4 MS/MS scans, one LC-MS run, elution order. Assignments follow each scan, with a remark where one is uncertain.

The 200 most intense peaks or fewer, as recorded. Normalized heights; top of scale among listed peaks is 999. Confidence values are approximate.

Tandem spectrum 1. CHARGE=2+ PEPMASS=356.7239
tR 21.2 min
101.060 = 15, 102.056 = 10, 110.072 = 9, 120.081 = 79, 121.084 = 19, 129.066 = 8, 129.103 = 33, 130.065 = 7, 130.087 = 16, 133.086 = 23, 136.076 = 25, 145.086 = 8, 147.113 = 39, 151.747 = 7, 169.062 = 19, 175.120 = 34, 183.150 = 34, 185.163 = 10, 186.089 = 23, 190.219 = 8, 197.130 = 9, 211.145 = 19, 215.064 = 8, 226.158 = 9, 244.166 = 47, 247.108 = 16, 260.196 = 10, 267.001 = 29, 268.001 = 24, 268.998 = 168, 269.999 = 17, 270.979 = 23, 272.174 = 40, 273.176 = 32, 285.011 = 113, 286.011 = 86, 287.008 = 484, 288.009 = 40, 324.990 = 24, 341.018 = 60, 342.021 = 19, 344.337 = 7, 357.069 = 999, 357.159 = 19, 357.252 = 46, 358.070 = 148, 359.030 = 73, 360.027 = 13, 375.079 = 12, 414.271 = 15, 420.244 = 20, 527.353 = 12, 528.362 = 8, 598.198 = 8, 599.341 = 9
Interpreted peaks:
m/z 129.103: y1-H2O
m/z 130.087: y1-NH3
m/z 147.113: y1
m/z 169.062: b2-NH3
m/z 186.089: b2
m/z 244.166: y2
m/z 414.271: y4
m/z 527.353: y5
Shortlist:
1) GQIGLPK - more likely than not, 75%

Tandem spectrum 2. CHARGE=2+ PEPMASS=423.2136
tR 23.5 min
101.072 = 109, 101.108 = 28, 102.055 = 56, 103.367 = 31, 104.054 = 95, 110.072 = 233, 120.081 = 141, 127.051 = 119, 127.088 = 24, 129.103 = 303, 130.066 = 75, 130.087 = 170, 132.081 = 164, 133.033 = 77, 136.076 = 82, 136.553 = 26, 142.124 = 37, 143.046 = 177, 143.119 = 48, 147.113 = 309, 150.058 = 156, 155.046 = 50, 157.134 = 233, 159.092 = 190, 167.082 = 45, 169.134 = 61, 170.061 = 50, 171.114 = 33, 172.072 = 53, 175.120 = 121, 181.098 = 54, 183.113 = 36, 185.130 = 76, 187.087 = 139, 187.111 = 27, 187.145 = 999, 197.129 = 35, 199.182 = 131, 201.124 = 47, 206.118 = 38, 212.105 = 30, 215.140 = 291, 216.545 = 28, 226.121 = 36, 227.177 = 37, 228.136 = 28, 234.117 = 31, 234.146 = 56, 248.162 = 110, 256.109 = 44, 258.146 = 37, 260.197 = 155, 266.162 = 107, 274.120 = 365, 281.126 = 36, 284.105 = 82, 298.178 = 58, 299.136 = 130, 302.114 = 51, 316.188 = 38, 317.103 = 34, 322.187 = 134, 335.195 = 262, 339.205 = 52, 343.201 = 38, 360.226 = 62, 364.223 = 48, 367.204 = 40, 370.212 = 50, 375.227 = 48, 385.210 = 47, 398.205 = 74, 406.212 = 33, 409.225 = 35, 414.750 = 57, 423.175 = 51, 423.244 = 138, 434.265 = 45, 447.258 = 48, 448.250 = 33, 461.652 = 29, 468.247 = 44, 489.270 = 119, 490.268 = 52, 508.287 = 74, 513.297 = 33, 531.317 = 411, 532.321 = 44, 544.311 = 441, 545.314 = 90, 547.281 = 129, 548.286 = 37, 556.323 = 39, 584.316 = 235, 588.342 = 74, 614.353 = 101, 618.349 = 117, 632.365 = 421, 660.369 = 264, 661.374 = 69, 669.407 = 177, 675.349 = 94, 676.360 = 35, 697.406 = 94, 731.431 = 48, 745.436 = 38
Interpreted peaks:
m/z 101.108: imm(K)
m/z 129.103: y1-H2O
m/z 130.087: y1-NH3
m/z 147.113: y1
m/z 159.092: imm(W)
m/z 274.120: a2
m/z 284.105: b2-H2O
m/z 302.114: b2
m/z 343.201: y3-NH3
m/z 360.226: y3
m/z 447.258: y4
m/z 544.311: y5
m/z 545.314: y5 13C
Shortlist:
1) DWPSNVK - about even, 60%

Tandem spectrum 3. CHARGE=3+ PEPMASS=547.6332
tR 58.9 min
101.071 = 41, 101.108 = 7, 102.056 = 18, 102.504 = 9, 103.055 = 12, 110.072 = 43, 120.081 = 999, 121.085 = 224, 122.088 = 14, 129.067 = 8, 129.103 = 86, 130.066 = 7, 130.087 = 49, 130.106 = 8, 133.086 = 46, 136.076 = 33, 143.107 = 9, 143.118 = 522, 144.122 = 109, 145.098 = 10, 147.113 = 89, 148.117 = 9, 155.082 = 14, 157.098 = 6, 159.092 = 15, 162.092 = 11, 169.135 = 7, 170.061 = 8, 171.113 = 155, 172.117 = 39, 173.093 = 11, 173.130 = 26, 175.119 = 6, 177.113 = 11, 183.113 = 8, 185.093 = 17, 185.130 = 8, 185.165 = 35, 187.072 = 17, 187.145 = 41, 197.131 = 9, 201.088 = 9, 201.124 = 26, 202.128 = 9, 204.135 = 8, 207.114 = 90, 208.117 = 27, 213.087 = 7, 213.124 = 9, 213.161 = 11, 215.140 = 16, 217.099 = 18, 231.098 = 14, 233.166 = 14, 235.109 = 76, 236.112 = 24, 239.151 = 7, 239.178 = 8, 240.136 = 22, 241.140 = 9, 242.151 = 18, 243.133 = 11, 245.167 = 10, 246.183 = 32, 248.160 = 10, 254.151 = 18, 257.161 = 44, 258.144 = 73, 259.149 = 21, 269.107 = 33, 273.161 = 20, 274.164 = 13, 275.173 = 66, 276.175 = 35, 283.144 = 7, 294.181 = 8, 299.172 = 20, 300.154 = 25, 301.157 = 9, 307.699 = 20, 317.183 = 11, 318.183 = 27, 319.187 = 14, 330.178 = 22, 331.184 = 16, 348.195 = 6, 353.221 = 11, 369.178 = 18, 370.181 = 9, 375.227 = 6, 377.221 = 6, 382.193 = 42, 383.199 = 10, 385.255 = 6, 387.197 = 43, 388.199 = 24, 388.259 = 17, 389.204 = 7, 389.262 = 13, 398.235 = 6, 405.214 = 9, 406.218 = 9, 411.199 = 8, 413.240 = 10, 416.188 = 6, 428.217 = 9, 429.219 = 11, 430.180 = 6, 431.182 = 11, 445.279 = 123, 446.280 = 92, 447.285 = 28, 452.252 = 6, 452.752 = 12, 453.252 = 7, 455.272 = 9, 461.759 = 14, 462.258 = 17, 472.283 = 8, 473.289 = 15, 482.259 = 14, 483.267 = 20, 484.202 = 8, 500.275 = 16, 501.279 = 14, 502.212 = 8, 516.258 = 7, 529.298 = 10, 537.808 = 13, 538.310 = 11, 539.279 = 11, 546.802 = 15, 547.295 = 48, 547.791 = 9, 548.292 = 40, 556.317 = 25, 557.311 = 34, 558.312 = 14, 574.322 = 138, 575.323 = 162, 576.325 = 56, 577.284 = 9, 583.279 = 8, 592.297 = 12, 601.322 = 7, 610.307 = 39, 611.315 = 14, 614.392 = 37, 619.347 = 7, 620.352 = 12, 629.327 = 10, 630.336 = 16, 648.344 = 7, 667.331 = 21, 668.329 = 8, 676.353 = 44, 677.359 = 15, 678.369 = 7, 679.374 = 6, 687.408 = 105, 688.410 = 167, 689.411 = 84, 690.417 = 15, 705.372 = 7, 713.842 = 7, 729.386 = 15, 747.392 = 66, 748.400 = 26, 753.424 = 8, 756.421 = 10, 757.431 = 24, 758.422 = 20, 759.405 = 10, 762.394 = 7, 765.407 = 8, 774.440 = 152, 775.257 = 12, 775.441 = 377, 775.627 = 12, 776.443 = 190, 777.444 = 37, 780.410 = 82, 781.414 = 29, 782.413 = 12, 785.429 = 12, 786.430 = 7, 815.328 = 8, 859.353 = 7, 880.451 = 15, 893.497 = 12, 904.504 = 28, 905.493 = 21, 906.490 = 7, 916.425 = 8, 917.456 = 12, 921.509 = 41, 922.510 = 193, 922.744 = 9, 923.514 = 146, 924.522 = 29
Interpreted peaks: none
Shortlist: no reliable match
Seems to contain ions of: GLFSIEGLQK [z=2] - y1 147.113, b2 171.113, y2 275.173, b3 318.183, b4 405.214, y4 445.279, y5 574.322, y6 687.408, y7 774.440, y8 921.509

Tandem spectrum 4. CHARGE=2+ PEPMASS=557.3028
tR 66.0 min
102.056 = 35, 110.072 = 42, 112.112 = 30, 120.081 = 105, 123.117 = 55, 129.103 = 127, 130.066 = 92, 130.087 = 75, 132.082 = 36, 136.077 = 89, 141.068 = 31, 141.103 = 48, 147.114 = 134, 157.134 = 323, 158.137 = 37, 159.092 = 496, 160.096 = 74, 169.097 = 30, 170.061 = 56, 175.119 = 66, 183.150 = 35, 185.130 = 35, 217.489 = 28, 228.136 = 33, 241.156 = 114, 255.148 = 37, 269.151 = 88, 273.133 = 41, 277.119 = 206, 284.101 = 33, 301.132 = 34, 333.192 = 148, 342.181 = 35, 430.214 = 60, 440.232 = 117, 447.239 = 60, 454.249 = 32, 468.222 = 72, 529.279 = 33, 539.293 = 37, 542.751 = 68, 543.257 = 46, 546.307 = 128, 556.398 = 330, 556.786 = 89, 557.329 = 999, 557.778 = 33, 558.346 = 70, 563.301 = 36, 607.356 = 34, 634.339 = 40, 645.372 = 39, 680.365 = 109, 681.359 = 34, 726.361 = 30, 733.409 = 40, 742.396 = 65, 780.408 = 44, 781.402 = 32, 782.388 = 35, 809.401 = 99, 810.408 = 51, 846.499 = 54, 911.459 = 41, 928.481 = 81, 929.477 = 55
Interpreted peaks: none
Shortlist: no reliable match

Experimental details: This one is from Saccharomyces cerevisiae. Recorded for this sample: material: mitochondria; genotype: wild type; method: Orbitrap Exploris 480, DDA positive mode. Enzymatic digestion was performed using trypsin. MS/MS fragmentation: HCD.